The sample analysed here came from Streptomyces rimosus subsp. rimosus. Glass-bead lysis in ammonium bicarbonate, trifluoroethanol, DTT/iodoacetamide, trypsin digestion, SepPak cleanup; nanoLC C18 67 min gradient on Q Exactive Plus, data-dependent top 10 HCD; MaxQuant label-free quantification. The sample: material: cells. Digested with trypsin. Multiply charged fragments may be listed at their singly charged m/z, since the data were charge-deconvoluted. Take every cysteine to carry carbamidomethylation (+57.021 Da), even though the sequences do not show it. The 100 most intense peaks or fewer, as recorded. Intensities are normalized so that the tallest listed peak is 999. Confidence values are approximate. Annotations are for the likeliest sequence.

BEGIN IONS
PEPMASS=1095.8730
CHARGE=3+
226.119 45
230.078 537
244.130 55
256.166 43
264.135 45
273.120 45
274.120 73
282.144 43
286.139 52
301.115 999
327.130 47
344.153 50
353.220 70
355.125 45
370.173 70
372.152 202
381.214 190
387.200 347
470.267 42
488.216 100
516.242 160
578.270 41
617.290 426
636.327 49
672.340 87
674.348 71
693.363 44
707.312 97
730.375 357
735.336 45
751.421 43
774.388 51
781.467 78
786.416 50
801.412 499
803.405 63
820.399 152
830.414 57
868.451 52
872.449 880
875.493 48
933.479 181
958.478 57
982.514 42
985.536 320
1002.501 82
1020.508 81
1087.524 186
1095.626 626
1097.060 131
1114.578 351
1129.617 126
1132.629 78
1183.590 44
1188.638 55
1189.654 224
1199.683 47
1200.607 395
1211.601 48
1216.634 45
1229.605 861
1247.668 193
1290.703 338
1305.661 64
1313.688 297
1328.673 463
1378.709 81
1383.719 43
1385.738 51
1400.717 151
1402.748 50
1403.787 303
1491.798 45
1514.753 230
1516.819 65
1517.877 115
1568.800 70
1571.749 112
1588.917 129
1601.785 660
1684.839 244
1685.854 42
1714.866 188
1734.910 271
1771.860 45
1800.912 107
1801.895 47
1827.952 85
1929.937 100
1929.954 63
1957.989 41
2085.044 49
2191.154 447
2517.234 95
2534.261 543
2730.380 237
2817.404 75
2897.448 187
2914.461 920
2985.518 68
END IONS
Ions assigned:
| m/z | ion |
|---|---|
| 387.200 | y3 +PDR |
| 516.242 | y4 +E |
| 617.290 | y5 +T |
| 730.375 | y6 +I |
| 801.412 | y7 +A |
| 872.449 | y8 +A |
| 985.536 | y9 +I |
| 1114.578 | y10 +E |
| 1229.605 | y11 +D |
| 1328.673 | y12 +V |
| 1514.753 | y13 +W |
| 1601.785 | y14 +S |
| 1714.866 | y15 +I |
| 1827.952 | y16 +L |
| 2085.044 | y18 +QE |
| 2534.261 | y22 |
| 2730.380 | y24 +PV |
| 2817.404 | y25 +S |
| 2914.461 | y26 +P |
| 2985.518 | y27 +A |
| 230.078 | b2 +DN |
| 301.115 | b3 +A |
| 372.152 | b4 +A |
| 1571.749 | b15 |
| 1684.839 | b16 +I |
| 1771.860 | b17 +S |
| 370.173 | y3-NH3 |
| 1211.601 | y11-H2O |
| 2517.234 | y22-NH3 |
| 2897.448 | y26-NH3 |
| 355.125 | b4-NH3 |
| 735.336 | b8-NH3 |
| 273.120 | a3 |
| 256.166 | int(IAA) |
| 264.135 | int(PSP-H2O) |
| 274.120 | int(SW) |
| 282.144 | int(PSP) |
| 381.214 | int(PSPV) |
| 488.216 | int(SWVD) |
| 578.270 | int(PTNHQ) |
| 707.312 | int(PTNHQE) |
| 1685.854 | b16 13C |
First choice: DNAAPSPVPTNHQELISWVDEIAAITEPDR, 0.98
Modifications: none | Calculated monoisotopic mass: 3284.5949 Da | Error: +0.7 ppm | Bond coverage: 21 of 29 | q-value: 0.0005 | Protein match: Phosphoenolpyruvate carboxykinase [GTP] (pckG, A0ABY3YZD8) | Protein's organism: Streptomyces rimosus | Precursor neutral mass: 3284.597 Da